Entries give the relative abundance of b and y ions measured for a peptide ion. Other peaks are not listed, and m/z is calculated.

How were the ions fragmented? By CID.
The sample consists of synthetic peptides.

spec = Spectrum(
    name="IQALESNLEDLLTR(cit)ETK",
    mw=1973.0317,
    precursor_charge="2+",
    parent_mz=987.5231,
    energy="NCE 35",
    data={313.187: (1500, "b3"), 377.203: (4099, "y3"), 426.271: (1600, "b4"), 488.769: (200, "y8²⁺"), 534.288: (3000, "y4"), 555.314: (2100, "b5"), 635.336: (10000, "y5"), 642.346: (700, "b6"), 710.370: (200, "y12²⁺"), 748.420: (6001, "y6"), 756.389: (1400, "b7"), 774.891: (1600, "y13²⁺"), 799.425: (300, "b14²⁺"), 831.433: (500, "y14²⁺"), 861.504: (3899, "y7"), 863.947: (200, "b15²⁺"), 866.952: (1300, "y15²⁺"), 869.473: (4099, "b8"), 914.470: (1000, "b16²⁺"), 930.981: (900, "y16²⁺"), 976.531: (5000, "y8"), 998.515: (1200, "b9"), 1105.573: (8101, "y9"), 1113.542: (3999, "b10"), 1218.658: (3601, "y10"), 1226.626: (4099, "b11"), 1332.701: (4199, "y11"), 1339.710: (6499, "b12"), 1419.733: (8101, "y12"), 1440.758: (2300, "b13"), 1548.775: (5000, "y13"), 1597.843: (2500, "b14"), 1661.859: (1801, "y14"), 1726.886: (1500, "b15"), 1732.896: (3101, "y15"), 1827.933: (600, "b16")}
)

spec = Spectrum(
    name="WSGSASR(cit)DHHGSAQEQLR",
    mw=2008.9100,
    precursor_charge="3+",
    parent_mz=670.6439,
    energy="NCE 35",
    data={274.119: (700, "b2"), 372.704: (100, "y6²⁺"), 416.262: (300, "y3"), 418.172: (200, "b4"), 444.730: (100, "y8²⁺"), 489.209: (200, "b5"), 513.260: (700, "y9²⁺"), 545.304: (300, "y4"), 561.739: (300, "b10²⁺"), 581.789: (3000, "y10²⁺"), 590.250: (100, "b11²⁺"), 633.766: (200, "b12²⁺"), 639.303: (2000, "y11²⁺"), 673.363: (100, "y5"), 717.845: (200, "y12²⁺"), 733.326: (200, "b7"), 744.400: (400, "y6"), 761.361: (2100, "y13²⁺"), 796.880: (1899, "y14²⁺"), 797.835: (500, "b15²⁺"), 831.432: (700, "y7"), 840.396: (1400, "y15²⁺"), 848.353: (800, "b8"), 861.864: (100, "b16²⁺"), 868.907: (10000, "y16²⁺"), 888.453: (1100, "y8"), 912.423: (4900, "y17²⁺"), 918.406: (300, "b17²⁺"), 1025.512: (200, "y9"), 1162.571: (300, "y10"), 1277.598: (200, "y11")}
)

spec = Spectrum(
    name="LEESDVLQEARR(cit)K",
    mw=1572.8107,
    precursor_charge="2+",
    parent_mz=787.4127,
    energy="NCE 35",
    data={243.134: (1300, "b2"), 304.198: (600, "y2"), 372.177: (2000, "b3"), 394.722: (200, "y6²⁺"), 451.264: (200, "y7²⁺"), 459.209: (600, "b4"), 460.299: (2000, "y3"), 500.799: (1500, "y8²⁺"), 531.336: (5098, "y4"), 558.312: (1000, "y9²⁺"), 574.235: (5098, "b5"), 601.828: (4299, "y10²⁺"), 635.817: (5898, "b11²⁺"), 660.379: (5298, "y5"), 666.349: (10000, "y11²⁺"), 673.304: (5298, "b6"), 714.360: (1300, "b12²⁺"), 730.871: (1801, "y12²⁺"), 901.521: (9102, "y7"), 914.447: (2800, "b8"), 1000.590: (6699, "y8"), 1043.489: (3201, "b9"), 1114.526: (2400, "b10"), 1115.617: (1600, "y9"), 1202.649: (1400, "y10"), 1270.627: (5200, "b11"), 1331.691: (1100, "y11"), 1427.713: (1700, "b12")}
)

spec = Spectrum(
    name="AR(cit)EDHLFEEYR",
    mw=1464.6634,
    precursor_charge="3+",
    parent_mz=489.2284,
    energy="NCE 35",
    data={229.130: (300, "b2"), 305.633: (100, "b5²⁺"), 338.182: (1100, "y2"), 358.172: (100, "b3"), 362.175: (400, "b6²⁺"), 372.172: (300, "y5²⁺"), 428.714: (400, "y6²⁺"), 435.709: (100, "b7²⁺"), 467.225: (700, "y3"), 497.243: (300, "y7²⁺"), 554.757: (1200, "y8²⁺"), 564.751: (400, "b9²⁺"), 596.267: (1500, "y4"), 610.258: (1801, "b5"), 619.278: (10000, "y9²⁺"), 697.820: (200, "y10²⁺"), 723.342: (100, "b6"), 743.336: (1100, "y5"), 856.420: (100, "y6")}
)

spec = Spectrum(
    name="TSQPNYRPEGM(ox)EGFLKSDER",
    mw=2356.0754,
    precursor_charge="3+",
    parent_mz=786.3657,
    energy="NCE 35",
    data={304.162: (2900, "y2"), 476.248: (300, "y8²⁺"), 506.221: (300, "y4"), 634.315: (400, "y5"), 639.283: (100, "b11²⁺"), 642.798: (200, "y11²⁺"), 747.400: (500, "y6"), 755.846: (500, "y13²⁺"), 833.896: (200, "y14²⁺"), 847.406: (200, "b7"), 862.391: (200, "b15²⁺"), 894.468: (100, "y7"), 915.428: (200, "y15²⁺"), 926.438: (100, "b16²⁺"), 951.489: (200, "y8"), 1020.976: (8799, "y17²⁺"), 1027.468: (10000, "b18²⁺"), 1073.501: (200, "b9"), 1085.005: (300, "y18²⁺"), 1091.989: (200, "b19²⁺"), 1406.600: (100, "b12")}
)

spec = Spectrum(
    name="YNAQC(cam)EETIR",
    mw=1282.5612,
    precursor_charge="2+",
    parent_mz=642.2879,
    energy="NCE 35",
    data={278.114: (5698, "b2"), 288.203: (1600, "y2"), 324.172: (100, "y5²⁺"), 349.151: (3201, "b3"), 389.251: (3201, "y3"), 404.187: (200, "y6²⁺"), 468.216: (600, "y7²⁺"), 477.209: (2200, "b4"), 503.735: (2700, "y8²⁺"), 518.293: (2500, "y4"), 560.756: (1500, "y9²⁺"), 647.336: (700, "y5"), 766.282: (400, "b6"), 807.367: (7798, "y6"), 895.325: (700, "b7"), 935.425: (5200, "y7"), 996.373: (300, "b8"), 1006.462: (10000, "y8"), 1109.457: (800, "b9"), 1120.505: (400, "y9")}
)

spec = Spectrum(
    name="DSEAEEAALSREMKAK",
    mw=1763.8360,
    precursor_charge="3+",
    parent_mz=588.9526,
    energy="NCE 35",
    data={203.066: (400, "b2"), 332.109: (400, "b3"), 381.718: (100, "y6²⁺"), 403.146: (500, "b4"), 425.234: (500, "y7²⁺"), 477.285: (200, "y4"), 481.776: (800, "y8²⁺"), 517.295: (1000, "y9²⁺"), 532.189: (300, "b5"), 552.813: (1300, "y10²⁺"), 580.265: (1300, "b11²⁺"), 606.328: (300, "y5"), 617.335: (2700, "y11²⁺"), 661.231: (100, "b6"), 681.856: (5801, "y12²⁺"), 717.375: (10000, "y13²⁺"), 732.268: (200, "b7"), 774.354: (200, "b14²⁺"), 781.896: (6201, "y14²⁺"), 803.305: (100, "b8"), 809.872: (100, "b15²⁺"), 825.412: (100, "y15²⁺"), 916.389: (100, "b9")}
)

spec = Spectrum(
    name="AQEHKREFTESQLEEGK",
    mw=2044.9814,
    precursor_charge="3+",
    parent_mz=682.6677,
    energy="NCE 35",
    data={200.103: (200, "b2"), 204.134: (800, "y2"), 329.146: (400, "b3"), 333.177: (1100, "y3"), 375.704: (200, "b6²⁺"), 395.701: (100, "y7²⁺"), 440.225: (800, "b7²⁺"), 462.219: (600, "y4"), 466.204: (800, "b4"), 513.759: (1500, "b8²⁺"), 564.283: (900, "b9²⁺"), 575.304: (1200, "y5"), 584.280: (200, "y10²⁺"), 594.299: (600, "b5"), 628.805: (2100, "b10²⁺"), 648.801: (300, "y11²⁺"), 672.321: (800, "b11²⁺"), 703.362: (300, "y6"), 726.852: (3301, "y12²⁺"), 736.350: (1500, "b12²⁺"), 750.401: (400, "b6"), 790.394: (3899, "y7"), 792.892: (2000, "b13²⁺"), 857.413: (6401, "b14²⁺"), 859.429: (6099, "y14²⁺"), 879.443: (300, "b7"), 919.437: (1200, "y8"), 921.935: (10000, "b15²⁺"), 923.950: (7002, "y15²⁺"), 950.445: (2700, "b16²⁺"), 987.979: (100, "y16²⁺"), 1020.484: (1400, "y9"), 1026.512: (300, "b8"), 1167.553: (400, "y10"), 1256.602: (400, "b10"), 1296.595: (300, "y11")}
)

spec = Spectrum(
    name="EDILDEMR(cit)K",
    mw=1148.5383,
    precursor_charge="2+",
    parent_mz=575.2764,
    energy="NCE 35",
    data={245.077: (1200, "b2"), 304.198: (600, "y2"), 340.158: (2700, "y5²⁺"), 358.161: (1700, "b3"), 396.700: (600, "y6²⁺"), 435.238: (2100, "y3"), 453.242: (7500, "y7²⁺"), 471.245: (1200, "b4"), 510.755: (300, "y8²⁺"), 564.281: (3799, "y4"), 586.272: (400, "b5"), 679.308: (10000, "y5"), 715.314: (300, "b6"), 792.392: (6001, "y6"), 846.355: (400, "b7"), 905.476: (1300, "y7"), 1003.440: (1200, "b8"), 1020.503: (100, "y8")}
)

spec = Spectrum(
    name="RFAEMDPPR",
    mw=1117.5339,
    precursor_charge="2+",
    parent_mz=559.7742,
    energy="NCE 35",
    data={175.119: (400, "y1"), 369.224: (8101, "y3"), 504.257: (100, "b4"), 750.324: (10000, "b6")}
)

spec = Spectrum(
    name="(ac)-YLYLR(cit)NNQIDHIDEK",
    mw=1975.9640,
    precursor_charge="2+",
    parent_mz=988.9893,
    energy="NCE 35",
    data={319.165: (1000, "b2"), 391.182: (1400, "y3"), 482.229: (3101, "b3"), 504.266: (900, "y4"), 595.313: (2300, "b4"), 611.317: (200, "b9²⁺"), 641.325: (2200, "y5"), 691.837: (300, "y11²⁺"), 748.379: (400, "y12²⁺"), 756.352: (1400, "y6"), 829.910: (2300, "y13²⁺"), 851.415: (200, "b13²⁺"), 866.441: (400, "b6"), 869.436: (1000, "y7"), 886.452: (800, "y14²⁺"), 980.484: (10000, "b7"), 1108.542: (500, "b8"), 1111.538: (700, "y9"), 1221.626: (200, "b9"), 1225.581: (6401, "y10"), 1382.666: (500, "y11"), 1473.712: (500, "b11"), 1495.750: (400, "y12"), 1586.796: (800, "b12"), 1658.813: (1100, "y13"), 1701.823: (1600, "b13"), 1830.866: (100, "b14")}
)